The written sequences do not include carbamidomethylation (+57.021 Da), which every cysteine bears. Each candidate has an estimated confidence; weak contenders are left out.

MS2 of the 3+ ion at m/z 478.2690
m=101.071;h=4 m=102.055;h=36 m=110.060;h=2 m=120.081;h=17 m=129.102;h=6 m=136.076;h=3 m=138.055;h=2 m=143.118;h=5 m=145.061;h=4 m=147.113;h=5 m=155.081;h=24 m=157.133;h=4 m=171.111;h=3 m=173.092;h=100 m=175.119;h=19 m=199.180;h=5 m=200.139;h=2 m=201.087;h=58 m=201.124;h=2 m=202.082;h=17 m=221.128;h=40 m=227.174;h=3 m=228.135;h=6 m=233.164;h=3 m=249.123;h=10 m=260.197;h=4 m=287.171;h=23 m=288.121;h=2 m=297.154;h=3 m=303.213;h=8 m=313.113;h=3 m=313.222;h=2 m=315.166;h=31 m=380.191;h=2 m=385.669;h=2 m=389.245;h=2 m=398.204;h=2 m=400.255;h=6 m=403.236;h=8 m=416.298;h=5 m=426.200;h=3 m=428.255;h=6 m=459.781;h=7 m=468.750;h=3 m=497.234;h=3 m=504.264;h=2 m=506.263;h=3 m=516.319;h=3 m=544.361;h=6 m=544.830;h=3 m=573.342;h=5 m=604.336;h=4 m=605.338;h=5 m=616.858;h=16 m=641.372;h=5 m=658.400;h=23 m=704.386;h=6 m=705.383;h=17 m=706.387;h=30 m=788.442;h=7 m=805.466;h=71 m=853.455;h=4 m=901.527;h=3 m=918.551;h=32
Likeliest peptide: AESGGLIFNQLKR
Est. probability: 0.99
Runners-up: none
Modifications: none
Elemental formula: C63H105N19O19
Theoretical neutral mass: 1431.7834 Da
Mass error: +1.2 ppm
Explained intensity: 69%
Cleavages seen: 11 of 12
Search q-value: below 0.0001
Precursor neutral mass: 1431.785 Da
Annotated peaks: 101.071 [Q immonium]; 102.055 [E immonium]; 120.081 [F immonium]; 143.118 [internal GL-CO]; 145.061 [internal SG]; 171.111 [internal GL]; 173.092 [a2]; 175.119 [y1]; 199.180 [internal LI-CO]; 200.139 [y3-NH3++]; 201.087 [b2]; 202.082 [internal SGG]; 227.174 [internal LI]; 228.135 [internal GGL]; 288.121 [b3]; 303.213 [y2]; 315.166 [internal SGGL]; 403.236 [y6++]; 416.298 [y3]; 459.781 [y7++]; 497.234 [b6-H2O]; 516.319 [y8++]; 544.361 [y4]; 544.830 [y9++]; 573.342 [y10++]; 616.858 [y11++]; 641.372 [y5-NH3]; 658.400 [y5]; 788.442 [y6-NH3]; 805.466 [y6]; 901.527 [y7-NH3]; 918.551 [y7]

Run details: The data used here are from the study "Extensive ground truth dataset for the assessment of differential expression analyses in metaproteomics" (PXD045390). Enzyme used for proteolysis: trypsin. Recorded with HCD fragmentation (instrument: Orbitrap Exploris 480).